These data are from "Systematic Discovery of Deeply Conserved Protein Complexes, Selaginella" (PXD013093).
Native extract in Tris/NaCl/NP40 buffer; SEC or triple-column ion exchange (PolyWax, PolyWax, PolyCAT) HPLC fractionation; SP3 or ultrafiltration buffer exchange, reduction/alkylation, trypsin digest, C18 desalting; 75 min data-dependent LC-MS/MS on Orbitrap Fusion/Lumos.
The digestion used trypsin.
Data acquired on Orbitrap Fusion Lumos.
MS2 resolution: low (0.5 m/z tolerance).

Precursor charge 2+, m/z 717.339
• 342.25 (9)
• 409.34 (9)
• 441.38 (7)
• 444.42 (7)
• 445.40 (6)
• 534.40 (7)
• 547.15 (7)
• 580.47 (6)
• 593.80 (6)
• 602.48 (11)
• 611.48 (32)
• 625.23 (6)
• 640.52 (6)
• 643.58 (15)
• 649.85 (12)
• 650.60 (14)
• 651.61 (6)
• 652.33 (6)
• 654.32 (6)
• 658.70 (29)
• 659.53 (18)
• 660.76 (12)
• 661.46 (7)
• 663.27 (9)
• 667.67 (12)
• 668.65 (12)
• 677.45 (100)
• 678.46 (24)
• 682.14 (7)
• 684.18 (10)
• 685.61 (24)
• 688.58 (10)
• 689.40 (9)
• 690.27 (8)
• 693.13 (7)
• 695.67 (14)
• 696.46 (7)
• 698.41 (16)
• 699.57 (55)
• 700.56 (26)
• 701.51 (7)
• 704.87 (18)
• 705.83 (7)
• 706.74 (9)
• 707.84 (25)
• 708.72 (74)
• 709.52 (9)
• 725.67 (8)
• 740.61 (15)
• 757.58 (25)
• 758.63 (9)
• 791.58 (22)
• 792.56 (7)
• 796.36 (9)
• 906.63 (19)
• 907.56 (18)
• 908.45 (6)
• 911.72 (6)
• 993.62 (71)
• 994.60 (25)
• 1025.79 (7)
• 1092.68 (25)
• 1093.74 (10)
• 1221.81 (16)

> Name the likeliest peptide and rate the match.
IVEVSDNPGNSM(+15.99)R
Probability correct: 99%

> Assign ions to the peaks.
b3: 342.25
y3: 409.34
b4: 441.38
y10++: 547.15
y5: 580.47
y11++: 611.48
b6: 643.58
y6: 677.45
y6 iso1: 678.46
precursor-H2O++: 708.72
b7-NH3: 740.61
b7: 757.58
b7 iso1: 758.63
y7: 791.58
y7 iso1: 792.56
y8: 906.63
b9: 911.72
y9: 993.62
y9 iso1: 994.60
b10: 1025.79
y10: 1092.68
y10 iso1: 1093.74
y11: 1221.81